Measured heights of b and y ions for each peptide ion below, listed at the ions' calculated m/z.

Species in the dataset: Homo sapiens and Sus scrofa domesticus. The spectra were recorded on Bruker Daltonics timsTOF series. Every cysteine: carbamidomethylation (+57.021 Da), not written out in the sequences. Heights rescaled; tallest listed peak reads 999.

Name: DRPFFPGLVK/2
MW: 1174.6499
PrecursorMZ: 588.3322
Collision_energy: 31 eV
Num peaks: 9
513.340 972 y5
660.408 729 y6
663.325 864 b5
760.378 297 b6
807.476 459 y7
817.399 999 b7
904.529 702 y8
930.483 878 b8
1029.552 837 b9

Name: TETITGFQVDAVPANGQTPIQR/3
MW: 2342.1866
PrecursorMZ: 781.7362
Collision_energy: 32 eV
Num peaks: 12
303.178 763 y2
332.145 236 b3
445.229 685 b4
513.314 741 y4
541.291 999 y10^2
614.362 449 y5
742.421 595 y6
799.442 359 y7
977.494 550 b9
1081.575 404 y10
1163.558 797 b11
1262.626 618 b12

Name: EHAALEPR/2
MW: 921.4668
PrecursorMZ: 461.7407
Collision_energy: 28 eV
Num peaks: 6
272.172 648 y2
409.183 406 b4
514.298 889 y4
585.336 461 y5
656.373 999 y6
793.432 516 y7

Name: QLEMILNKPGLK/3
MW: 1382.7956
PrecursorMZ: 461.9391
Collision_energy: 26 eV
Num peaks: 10
317.218 496 y3
371.193 723 b3
414.271 574 y4
441.792 361 y8^2
507.312 475 y9^2
542.366 418 y5
571.834 539 y10^2
656.409 617 y6
769.493 999 y7
882.577 411 y8

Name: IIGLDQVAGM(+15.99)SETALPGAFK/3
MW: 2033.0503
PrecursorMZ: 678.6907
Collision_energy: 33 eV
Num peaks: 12
422.240 264 y4
519.293 852 y5
584.289 999 y11^2
632.377 984 y6
640.366 735 b6
703.414 676 y7
739.435 617 b7
804.461 925 y8
810.472 147 b8
933.504 896 y9
1020.536 676 y10
1167.571 191 y11

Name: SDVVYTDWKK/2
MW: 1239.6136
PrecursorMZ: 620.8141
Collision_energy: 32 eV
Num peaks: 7
302.135 607 b3
401.203 122 b4
576.314 635 y4
677.362 310 y5
840.425 472 y6
939.493 999 y7
1038.562 648 y8